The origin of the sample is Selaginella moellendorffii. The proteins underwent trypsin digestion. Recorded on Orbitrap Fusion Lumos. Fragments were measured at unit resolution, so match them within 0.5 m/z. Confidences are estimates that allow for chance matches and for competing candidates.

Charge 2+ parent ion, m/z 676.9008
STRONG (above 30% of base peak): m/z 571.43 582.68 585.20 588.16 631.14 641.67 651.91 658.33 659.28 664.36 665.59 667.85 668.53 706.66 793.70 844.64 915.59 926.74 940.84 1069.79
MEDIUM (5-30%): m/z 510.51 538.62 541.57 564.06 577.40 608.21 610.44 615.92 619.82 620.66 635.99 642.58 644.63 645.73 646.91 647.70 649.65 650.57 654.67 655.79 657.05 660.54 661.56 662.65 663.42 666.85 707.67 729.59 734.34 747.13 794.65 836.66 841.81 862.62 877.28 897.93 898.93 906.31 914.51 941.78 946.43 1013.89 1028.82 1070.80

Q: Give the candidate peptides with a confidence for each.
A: ALVEFSPVLLHK
Confidence in the match: secure

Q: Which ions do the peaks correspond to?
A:
* 510.51 = y(4)
* 585.20 = y(10)++
* 641.67 = y(11)++
* 667.85 = precursor-H2O++
* 706.66 = y(6)
* 793.70 = y(7)
* 794.65 = y(7) M+1
* 940.84 = y(8)
* 941.78 = y(8) M+1
* 1069.79 = y(9)
* 1070.80 = y(9) M+1

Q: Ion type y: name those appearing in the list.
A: y4, y6, y7, y8, y9, y10 and y11.

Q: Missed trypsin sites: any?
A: None were missed.

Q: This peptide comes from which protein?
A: Uncharacterized protein (SELMODRAFT_431630, D8TD99), residues 597 to 608 (not unique: other genes encoding it, 14).